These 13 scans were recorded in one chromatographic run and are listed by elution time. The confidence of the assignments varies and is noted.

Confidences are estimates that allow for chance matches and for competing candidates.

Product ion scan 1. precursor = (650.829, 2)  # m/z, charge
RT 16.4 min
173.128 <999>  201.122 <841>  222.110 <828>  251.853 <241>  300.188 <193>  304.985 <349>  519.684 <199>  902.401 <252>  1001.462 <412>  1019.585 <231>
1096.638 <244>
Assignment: SLVVSNHNSTSR
Confidence in the match: good
Monoisotopic mass: 1299.6531 Da | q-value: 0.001 | Species: Mus musculus
Assignments: [(902.401, "y8"), (1001.462, "y9"), (201.122, "b2"), (300.188, "b3"), (173.128, "a2")]

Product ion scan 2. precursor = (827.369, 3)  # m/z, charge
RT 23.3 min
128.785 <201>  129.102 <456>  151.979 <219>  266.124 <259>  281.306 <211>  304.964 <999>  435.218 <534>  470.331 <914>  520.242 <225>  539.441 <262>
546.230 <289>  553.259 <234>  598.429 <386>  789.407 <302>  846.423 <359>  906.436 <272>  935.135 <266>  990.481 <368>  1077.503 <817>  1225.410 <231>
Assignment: AAGAM[Oxidation]AGAAGGSGAGGSGGASGSGPSGLGSGSK
Confidence in the match: tentative
Assignments: [(435.218, "y5"), (789.407, "y9"), (846.423, "y10"), (990.481, "y12"), (1077.503, "y13"), (546.230, "b7"), (129.102, "y1-H2O")]

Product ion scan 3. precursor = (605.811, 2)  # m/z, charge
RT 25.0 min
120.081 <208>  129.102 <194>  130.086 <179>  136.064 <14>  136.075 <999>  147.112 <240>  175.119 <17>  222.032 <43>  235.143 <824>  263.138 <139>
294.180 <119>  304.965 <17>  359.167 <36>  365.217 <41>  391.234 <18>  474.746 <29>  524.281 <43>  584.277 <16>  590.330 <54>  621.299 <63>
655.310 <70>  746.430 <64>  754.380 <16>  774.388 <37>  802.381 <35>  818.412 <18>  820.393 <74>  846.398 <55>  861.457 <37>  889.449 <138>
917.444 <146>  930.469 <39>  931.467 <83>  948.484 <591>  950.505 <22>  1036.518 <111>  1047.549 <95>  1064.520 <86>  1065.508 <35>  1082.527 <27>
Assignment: YVSDRPQAFK
Confidence in the match: firm
Monoisotopic mass: 1209.6142 Da | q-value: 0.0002 | Species: Mus musculus
Assignments: [(147.112, "y1"), (294.180, "y2"), (365.217, "y3"), (590.330, "y5"), (746.430, "y6"), (861.457, "y7"), (948.484, "y8"), (474.746, "y8 2+"), (1047.549, "y9"), (524.281, "y9 2+"), (263.138, "b2"), (621.299, "b5"), (846.398, "b7"), (917.444, "b8"), (1064.520, "b9"), (129.102, "y1-H2O"), (130.086, "y1-NH3"), (930.469, "y8-H2O"), (931.467, "y8-NH3"), (235.143, "a2"), (818.412, "a7"), (889.449, "a8"), (1036.518, "a9"), (359.167, "int. SDR"), (120.081, "imm(F)"), (136.075, "imm(Y)")]

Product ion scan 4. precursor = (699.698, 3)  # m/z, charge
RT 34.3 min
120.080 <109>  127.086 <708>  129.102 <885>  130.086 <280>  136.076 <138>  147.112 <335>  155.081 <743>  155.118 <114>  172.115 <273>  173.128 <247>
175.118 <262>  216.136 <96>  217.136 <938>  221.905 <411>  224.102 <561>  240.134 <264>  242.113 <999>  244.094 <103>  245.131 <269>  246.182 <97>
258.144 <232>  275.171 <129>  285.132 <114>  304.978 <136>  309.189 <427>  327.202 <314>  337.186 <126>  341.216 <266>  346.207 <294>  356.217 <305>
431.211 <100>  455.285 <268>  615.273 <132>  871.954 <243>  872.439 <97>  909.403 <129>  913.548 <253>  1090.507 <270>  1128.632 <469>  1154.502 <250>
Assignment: GPSISADQNVSQSKPAALAQK
Confidence in the match: good
Monoisotopic mass: 2096.0862 Da | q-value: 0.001 | Species: Mus musculus
Assignments: [(147.112, "y1"), (275.171, "y2"), (346.207, "y3"), (913.548, "y9"), (1128.632, "y11"), (871.954, "y17 2+"), (155.081, "b2"), (242.113, "b3"), (129.102, "y1-H2O"), (130.086, "y1-NH3"), (258.144, "y2-NH3"), (224.102, "b3-H2O"), (337.186, "b4-H2O"), (127.086, "a2"), (216.136, "int. SK"), (240.134, "int. PAA"), (244.094, "int. DQ"), (327.202, "int. AALA")]

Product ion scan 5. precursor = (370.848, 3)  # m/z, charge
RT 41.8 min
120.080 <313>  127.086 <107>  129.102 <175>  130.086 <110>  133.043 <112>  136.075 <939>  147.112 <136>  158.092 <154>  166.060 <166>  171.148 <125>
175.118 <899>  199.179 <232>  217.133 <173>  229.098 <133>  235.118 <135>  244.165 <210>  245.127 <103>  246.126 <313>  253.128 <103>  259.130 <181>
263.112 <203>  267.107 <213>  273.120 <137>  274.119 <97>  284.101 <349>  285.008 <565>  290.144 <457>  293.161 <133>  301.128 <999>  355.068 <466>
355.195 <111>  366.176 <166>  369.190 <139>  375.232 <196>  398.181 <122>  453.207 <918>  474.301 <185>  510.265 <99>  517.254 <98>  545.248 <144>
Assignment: YHPFLYDR
Confidence in the match: firm
Monoisotopic mass: 1109.5294 Da | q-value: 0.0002 | Species: Mus musculus
Assignments: [(175.118, "y1"), (290.144, "y2"), (453.207, "y3"), (301.128, "b2"), (398.181, "b3"), (545.248, "b4"), (158.092, "y1-NH3"), (273.120, "y2-NH3"), (517.254, "a4"), (217.133, "int. PF-CO"), (235.118, "int. HP"), (245.127, "int. PF"), (120.080, "imm(F)"), (136.075, "imm(Y)")]

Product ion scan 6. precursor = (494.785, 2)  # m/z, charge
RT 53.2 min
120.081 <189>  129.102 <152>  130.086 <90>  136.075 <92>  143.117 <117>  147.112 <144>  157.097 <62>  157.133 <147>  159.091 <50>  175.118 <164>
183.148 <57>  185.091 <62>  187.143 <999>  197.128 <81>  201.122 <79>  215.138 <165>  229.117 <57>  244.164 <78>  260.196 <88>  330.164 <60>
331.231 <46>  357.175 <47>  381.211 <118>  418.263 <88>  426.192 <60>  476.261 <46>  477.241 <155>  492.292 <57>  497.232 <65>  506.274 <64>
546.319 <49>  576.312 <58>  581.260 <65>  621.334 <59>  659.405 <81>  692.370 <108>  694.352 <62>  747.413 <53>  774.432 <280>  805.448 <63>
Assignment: TLDLQSALK
Confidence in the match: firm
Monoisotopic mass: 987.5601 Da | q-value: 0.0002
Assignments: [(147.112, "y1"), (260.196, "y2"), (331.231, "y3"), (418.263, "y4"), (546.319, "y5"), (659.405, "y6"), (774.432, "y7"), (215.138, "b2"), (330.164, "b3"), (129.102, "y1-H2O"), (130.086, "y1-NH3"), (201.122, "y4-NH3 2+"), (197.128, "b2-H2O"), (187.143, "a2"), (229.117, "int. LD"), (357.175, "int. DLQ")]

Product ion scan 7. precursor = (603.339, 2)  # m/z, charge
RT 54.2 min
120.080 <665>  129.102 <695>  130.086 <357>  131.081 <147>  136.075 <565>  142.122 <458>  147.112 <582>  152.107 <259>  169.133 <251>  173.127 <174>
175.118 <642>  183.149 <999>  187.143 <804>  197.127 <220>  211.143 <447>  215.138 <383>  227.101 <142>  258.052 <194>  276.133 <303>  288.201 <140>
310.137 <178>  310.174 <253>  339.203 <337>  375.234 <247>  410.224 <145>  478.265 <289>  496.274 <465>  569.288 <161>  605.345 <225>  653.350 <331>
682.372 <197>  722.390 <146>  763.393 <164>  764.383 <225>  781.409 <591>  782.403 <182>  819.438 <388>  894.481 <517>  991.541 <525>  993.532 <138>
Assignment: LTPLQTELYK
Confidence in the match: firm
Monoisotopic mass: 1204.6703 Da | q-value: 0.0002 | Species: Mus musculus
Assignments: [(147.112, "y1"), (310.174, "y2"), (653.350, "y5"), (781.409, "y6"), (894.481, "y7"), (991.541, "y8"), (496.274, "y8 2+"), (215.138, "b2"), (129.102, "y1-H2O"), (130.086, "y1-NH3"), (763.393, "y6-H2O"), (764.383, "y6-NH3"), (197.127, "b2-H2O"), (187.143, "a2"), (183.149, "int. PL-CO"), (211.143, "int. PL"), (339.203, "int. PLQ"), (569.288, "int. PLQTE"), (682.372, "int. PLQTEL"), (136.075, "imm(Y)")]

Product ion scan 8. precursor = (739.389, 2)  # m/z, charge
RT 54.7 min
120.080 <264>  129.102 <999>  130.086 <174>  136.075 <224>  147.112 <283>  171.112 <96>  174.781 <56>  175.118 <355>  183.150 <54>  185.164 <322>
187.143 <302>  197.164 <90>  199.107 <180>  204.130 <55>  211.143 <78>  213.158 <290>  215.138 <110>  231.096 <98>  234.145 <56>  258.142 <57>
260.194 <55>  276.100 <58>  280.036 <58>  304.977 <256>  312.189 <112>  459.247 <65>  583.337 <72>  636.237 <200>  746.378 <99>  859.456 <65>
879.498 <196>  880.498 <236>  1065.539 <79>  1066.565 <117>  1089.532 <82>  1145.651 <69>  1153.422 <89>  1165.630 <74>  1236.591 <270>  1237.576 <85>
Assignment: KIFSSDELVHFR
Confidence in the match: good
Monoisotopic mass: 1476.7725 Da | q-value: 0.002 | Species: Mus musculus
Assignments: [(175.118, "y1"), (459.247, "y3"), (1089.532, "y9"), (1236.591, "y10"), (120.080, "imm(F)")]

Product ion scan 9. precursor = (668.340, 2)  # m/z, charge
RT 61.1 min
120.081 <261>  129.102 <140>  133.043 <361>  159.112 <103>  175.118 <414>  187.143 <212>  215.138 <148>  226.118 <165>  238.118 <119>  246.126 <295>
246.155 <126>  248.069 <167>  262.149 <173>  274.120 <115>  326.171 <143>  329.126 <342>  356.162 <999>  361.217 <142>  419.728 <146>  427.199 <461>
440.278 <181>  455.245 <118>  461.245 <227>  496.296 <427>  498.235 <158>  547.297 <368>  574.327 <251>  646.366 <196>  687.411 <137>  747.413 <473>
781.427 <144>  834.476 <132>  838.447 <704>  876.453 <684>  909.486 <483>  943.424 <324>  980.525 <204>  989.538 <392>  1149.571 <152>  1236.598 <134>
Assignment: [Gln->pyro-Glu]-QIMAAGLGDHLAR
Confidence in the match: firm
Monoisotopic mass: 1334.6765 Da | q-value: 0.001 | Species: Mus musculus
Assignments: [(175.118, "y1"), (246.155, "y2"), (496.296, "y4"), (781.427, "y7"), (838.447, "y8"), (419.728, "y8 2+"), (909.486, "y9"), (455.245, "y9 2+"), (980.525, "y10"), (356.162, "b3"), (427.199, "b4"), (498.235, "b5"), (274.120, "int. MAA")]

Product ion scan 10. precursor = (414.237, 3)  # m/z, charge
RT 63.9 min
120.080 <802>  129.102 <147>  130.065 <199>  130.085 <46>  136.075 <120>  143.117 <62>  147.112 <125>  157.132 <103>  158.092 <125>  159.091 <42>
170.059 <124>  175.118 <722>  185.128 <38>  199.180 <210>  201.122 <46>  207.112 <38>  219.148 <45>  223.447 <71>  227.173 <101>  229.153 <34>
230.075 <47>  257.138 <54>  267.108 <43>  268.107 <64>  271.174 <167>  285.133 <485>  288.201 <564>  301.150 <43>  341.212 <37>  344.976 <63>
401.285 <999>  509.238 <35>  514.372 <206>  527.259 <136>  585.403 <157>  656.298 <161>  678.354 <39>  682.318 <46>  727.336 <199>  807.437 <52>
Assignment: FHELEAIILR
Confidence in the match: firm
Monoisotopic mass: 1239.6976 Da | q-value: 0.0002 | Species: Mus musculus
Assignments: [(175.118, "y1"), (288.201, "y2"), (401.285, "y3"), (514.372, "y4"), (585.403, "y5"), (285.133, "b2"), (527.259, "b4"), (656.298, "b5"), (727.336, "b6"), (158.092, "y1-NH3"), (271.174, "y2-NH3"), (257.138, "a2"), (157.132, "int. AI-CO"), (185.128, "int. AI"), (199.180, "int. II-CO"), (227.173, "int. II"), (267.108, "int. HE"), (120.080, "imm(F)")]

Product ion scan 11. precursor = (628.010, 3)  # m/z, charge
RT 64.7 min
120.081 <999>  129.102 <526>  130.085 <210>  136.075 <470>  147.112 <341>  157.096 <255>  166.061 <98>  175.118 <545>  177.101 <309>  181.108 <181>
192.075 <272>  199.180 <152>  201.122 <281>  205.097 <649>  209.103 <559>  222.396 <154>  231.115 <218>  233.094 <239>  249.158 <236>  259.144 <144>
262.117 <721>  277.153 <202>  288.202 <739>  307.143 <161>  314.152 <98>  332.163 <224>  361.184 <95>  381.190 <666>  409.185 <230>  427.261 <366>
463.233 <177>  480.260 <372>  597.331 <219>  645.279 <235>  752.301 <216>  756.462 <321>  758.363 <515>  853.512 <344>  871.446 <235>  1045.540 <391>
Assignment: KGAADSDLLASPPAIASLGK
Confidence in the match: good
Monoisotopic mass: 1881.0207 Da | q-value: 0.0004 | Species: Mus musculus
Assignments: [(147.112, "y1"), (756.462, "y8"), (853.512, "y9"), (427.261, "y9 2+"), (645.279, "b7"), (758.363, "b8"), (871.446, "b9"), (129.102, "y1-H2O"), (130.085, "y1-NH3"), (120.081, "b3-H2O 2+"), (463.233, "b10-NH3 2+")]

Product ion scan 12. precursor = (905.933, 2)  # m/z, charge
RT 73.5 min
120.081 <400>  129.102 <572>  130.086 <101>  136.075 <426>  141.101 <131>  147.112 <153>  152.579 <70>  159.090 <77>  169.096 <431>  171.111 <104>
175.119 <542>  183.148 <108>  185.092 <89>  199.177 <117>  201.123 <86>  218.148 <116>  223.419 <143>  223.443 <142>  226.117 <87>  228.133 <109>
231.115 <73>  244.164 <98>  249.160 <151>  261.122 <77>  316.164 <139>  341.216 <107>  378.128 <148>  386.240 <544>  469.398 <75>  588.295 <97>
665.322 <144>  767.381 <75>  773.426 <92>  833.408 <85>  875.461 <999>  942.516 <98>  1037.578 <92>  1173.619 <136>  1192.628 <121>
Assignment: FDDLM[Oxidation]ANIPLPEYTR
Confidence in the match: good
Monoisotopic mass: 1809.8607 Da | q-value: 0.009 | Species: Mus musculus
Assignments: [(175.119, "y1"), (665.322, "y5"), (875.461, "y7"), (1173.619, "y10"), (378.128, "b3"), (120.081, "imm(F)"), (136.075, "imm(Y)")]

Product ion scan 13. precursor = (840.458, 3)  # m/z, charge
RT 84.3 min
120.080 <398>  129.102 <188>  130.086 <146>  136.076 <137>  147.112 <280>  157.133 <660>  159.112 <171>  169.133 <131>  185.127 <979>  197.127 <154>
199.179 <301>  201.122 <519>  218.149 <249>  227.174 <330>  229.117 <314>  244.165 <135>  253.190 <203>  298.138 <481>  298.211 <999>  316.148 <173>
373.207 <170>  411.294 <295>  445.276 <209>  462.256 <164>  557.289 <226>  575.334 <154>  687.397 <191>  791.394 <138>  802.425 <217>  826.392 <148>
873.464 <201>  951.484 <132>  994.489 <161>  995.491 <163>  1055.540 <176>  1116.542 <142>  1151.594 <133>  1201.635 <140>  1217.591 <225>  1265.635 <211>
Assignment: ALLLLEGLQHTLTDQADIENIAK
Confidence in the match: firm
Monoisotopic mass: 2518.3643 Da | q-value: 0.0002 | Species: Mus musculus
Assignments: [(147.112, "y1"), (218.149, "y2"), (445.276, "y4"), (687.397, "y6"), (802.425, "y7"), (873.464, "y8"), (1116.542, "y10"), (1217.591, "y11"), (185.127, "b2"), (298.211, "b3"), (411.294, "b4"), (129.102, "y1-H2O"), (130.086, "y1-NH3"), (201.122, "y2-NH3"), (557.289, "y5-NH3"), (157.133, "a2"), (199.179, "int. LL-CO"), (227.174, "int. LL"), (229.117, "int. DI")]

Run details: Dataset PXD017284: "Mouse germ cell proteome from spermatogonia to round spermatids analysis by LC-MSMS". This sample is of Mus musculus origin. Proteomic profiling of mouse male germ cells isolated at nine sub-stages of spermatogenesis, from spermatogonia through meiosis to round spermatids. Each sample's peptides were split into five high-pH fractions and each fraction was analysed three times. The sample: material: male germ cells; fraction: fraction 3. Digested with trypsin. These are HCD spectra acquired on Q Exactive HF.